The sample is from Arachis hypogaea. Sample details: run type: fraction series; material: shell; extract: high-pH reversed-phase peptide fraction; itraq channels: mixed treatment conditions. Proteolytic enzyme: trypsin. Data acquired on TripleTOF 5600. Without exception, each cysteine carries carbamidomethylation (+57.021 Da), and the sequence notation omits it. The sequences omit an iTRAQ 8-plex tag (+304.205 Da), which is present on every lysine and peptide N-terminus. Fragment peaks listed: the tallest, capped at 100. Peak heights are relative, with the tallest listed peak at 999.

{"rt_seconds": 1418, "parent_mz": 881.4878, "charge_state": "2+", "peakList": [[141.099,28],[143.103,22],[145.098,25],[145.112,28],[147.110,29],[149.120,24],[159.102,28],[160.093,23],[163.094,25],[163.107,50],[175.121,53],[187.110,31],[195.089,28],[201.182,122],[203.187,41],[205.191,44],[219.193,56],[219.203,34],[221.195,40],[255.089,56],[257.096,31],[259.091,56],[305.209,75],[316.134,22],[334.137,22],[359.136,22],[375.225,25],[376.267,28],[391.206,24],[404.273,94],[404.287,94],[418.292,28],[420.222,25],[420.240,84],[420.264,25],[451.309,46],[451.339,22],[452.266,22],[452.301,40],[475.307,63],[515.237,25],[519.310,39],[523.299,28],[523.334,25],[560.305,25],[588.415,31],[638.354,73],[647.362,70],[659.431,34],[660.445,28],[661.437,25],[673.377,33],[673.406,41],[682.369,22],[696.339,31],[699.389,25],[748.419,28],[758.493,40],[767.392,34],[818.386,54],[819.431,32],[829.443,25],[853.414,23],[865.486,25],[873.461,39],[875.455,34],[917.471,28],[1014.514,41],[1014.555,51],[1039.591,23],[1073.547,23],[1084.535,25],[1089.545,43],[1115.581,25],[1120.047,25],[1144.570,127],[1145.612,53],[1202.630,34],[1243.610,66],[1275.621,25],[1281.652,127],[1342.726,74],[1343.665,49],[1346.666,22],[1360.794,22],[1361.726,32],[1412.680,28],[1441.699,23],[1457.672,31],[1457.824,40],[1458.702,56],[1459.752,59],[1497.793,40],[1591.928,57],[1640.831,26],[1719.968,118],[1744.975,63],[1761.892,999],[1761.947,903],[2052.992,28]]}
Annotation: y_1 = 175.121, b_1 = 420.240, b_2 = 519.310, y_5 = 560.305, b_3 = 647.362, y_6 = 673.406, b_4 = 748.419, y_8 = 917.471, y_9 = 1014.514, b_7 = 1089.545, y_10 = 1115.581, b_8 = 1202.630, y_11 = 1243.610, p = 1761.947
Peptide: DVQTPEDILNASR
Confidence: 90%
Mass error: +22.6 ppm | Bonds covered: 8 of 12